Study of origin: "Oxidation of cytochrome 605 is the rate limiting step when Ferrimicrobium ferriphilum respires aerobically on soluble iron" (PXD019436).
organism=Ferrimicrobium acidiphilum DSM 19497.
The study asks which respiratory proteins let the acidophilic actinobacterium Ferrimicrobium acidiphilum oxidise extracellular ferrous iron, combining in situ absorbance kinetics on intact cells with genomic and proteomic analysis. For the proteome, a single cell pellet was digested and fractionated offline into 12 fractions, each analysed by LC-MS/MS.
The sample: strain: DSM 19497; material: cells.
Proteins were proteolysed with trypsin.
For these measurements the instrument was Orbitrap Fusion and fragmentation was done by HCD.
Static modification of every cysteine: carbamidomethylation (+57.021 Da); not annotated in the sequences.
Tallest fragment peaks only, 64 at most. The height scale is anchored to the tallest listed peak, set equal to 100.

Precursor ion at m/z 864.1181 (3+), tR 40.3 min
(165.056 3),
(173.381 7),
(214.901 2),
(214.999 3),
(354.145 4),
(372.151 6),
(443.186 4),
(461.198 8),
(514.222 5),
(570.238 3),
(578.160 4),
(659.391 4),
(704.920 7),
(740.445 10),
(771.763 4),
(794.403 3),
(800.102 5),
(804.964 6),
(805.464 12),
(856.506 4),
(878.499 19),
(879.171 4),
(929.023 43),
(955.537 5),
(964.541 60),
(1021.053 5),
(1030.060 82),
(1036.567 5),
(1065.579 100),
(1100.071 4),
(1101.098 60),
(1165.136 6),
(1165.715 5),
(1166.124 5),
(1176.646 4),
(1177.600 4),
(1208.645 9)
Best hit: SSSQAAMATFEASRPLVGAQALGIAR
Confidence in the match: near certain, 99%
Next best: -
Modifications: none
Chemical formula: C110H184N34O36S
Monoisotopic mass: 2589.3333 Da
Bond coverage: 13 of 25
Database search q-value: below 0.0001
Species: Ferrimicrobium acidiphilum
Peak annotations:
- b_4-18, 372.15
- b_5-18, 443.19
- b_5, 461.20
- b_6-18, 514.22
- y_14^2+, 704.92
- y_15^2+, 740.45
- y_16^2+, 804.96
- y_9, 856.51
- y_17^2+, 878.50
- y_18^2+, 929.02
- y_19-18^2+, 955.54
- y_19^2+, 964.54
- y_20-18^2+, 1021.05
- y_20^2+, 1030.06
- y_21^2+, 1065.58
- y_22^2+, 1101.10
- y_23^2+, 1165.14
- y_12, 1165.72
- y_24^2+, 1208.65